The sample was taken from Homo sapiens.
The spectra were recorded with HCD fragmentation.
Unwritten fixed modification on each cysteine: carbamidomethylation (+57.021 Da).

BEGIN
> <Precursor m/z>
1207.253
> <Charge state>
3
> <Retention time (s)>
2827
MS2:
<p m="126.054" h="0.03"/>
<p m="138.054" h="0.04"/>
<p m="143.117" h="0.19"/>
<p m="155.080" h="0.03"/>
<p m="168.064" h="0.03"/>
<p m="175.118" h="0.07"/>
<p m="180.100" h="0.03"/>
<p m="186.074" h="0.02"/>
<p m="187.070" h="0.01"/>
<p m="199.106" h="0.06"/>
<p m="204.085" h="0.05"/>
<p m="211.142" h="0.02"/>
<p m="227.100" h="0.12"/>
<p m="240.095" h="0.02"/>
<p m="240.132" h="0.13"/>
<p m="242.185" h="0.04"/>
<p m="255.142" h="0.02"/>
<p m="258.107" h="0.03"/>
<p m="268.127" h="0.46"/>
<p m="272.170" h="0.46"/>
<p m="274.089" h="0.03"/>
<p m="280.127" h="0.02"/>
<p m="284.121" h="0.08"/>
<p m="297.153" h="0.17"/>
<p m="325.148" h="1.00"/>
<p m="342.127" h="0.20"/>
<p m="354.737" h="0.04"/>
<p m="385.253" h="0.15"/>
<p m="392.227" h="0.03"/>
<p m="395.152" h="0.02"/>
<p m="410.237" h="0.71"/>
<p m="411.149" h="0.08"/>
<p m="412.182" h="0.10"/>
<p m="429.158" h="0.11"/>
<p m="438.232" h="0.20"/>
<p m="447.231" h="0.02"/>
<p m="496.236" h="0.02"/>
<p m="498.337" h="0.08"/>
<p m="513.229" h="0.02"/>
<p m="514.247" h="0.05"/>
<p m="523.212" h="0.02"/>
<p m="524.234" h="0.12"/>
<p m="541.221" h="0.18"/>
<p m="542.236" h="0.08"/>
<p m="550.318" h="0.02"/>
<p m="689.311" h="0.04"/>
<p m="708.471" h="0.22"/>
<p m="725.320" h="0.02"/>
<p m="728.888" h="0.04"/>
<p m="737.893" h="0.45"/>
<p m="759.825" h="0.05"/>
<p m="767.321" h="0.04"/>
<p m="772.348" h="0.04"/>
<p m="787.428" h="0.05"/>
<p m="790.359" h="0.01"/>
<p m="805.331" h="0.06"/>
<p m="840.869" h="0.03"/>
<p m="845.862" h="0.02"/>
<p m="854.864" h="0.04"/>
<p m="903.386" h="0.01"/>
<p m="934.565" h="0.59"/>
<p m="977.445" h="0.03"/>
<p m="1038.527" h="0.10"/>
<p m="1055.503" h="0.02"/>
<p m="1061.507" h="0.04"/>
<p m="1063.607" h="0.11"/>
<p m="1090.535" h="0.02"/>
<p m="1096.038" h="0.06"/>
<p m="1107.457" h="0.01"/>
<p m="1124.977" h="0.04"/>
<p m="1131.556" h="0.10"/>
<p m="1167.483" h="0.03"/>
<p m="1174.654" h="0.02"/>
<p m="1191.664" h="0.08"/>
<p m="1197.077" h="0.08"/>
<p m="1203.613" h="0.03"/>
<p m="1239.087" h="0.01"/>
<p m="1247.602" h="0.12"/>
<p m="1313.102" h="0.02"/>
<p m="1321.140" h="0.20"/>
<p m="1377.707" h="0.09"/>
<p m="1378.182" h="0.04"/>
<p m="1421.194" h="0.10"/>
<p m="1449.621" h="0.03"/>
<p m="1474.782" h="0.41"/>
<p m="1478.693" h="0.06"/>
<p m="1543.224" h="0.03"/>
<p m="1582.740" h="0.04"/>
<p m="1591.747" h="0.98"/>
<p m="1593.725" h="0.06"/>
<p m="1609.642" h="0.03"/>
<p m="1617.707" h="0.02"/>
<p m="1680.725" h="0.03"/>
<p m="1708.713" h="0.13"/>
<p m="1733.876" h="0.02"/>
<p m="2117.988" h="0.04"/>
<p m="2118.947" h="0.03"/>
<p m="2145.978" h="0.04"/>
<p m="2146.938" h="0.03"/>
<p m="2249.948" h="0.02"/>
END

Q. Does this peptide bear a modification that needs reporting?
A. Yes. On the peptide: cyclisation to pyroglutamate on the N-terminus.

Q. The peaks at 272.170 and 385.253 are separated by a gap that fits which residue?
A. Here the gap is 113.083, a match for leucine or isoleucine (L/I) with its residue mass of 113.084.

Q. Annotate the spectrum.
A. 175.118: y1 | 272.170: y2 | 385.253: y3 | 498.337: y4 | 708.471: y6 | 354.737: y6++ | 934.565: y8 | 1063.607: y9 | 1191.664: y10 | 1474.782: y13 | 737.893: y13++ | 787.428: y14++ | 1733.876: y15 | 1038.527: y18++ | 1096.038: y19++ | 1131.556: y20++ | 1197.077: y21++ | 1247.602: y22++ | 1321.140: y23++ | 1421.194: y25++ | 1478.693: y26++ | 1543.224: y27++ | 1591.747: y28++ | 268.127: b3 | 325.148: b4 | 438.232: b5 | 255.142: y2-NH3 | 728.888: y13-H2O++ | 1239.087: y22-NH3++ | 1582.740: y28-H2O++ | 240.132: a3 | 297.153: a4 | 410.237: a5 | 155.080: internal PG | 187.070: internal AD | 199.106: internal PE-CO | 211.142: internal IP | 227.100: internal PE | 240.095: internal EQ-H2O | 258.107: internal EQ | 284.121: internal PGE | 342.127: internal PED | 412.182: internal PGEQ | 429.158: internal PEDS | 541.221: internal PGEQE | 550.318: internal PEPIL | 689.311: internal PEDSIF

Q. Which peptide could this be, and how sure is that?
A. [Gln->pyro-Glu]-QGVGIPEDSIFTMADRGECVPGEQEPEPILIPR
How sure: very high, 99%

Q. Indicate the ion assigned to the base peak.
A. The ion b4 accounts for m/z 325.148: the first 4 residues (QGVG), charge 1+.

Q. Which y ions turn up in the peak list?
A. y1, y2, y3, y4, y6, y8, y9, y10, y13, y14, y15, y18, y19, y20, y21, y22, y23, y25, y26, y27 and y28.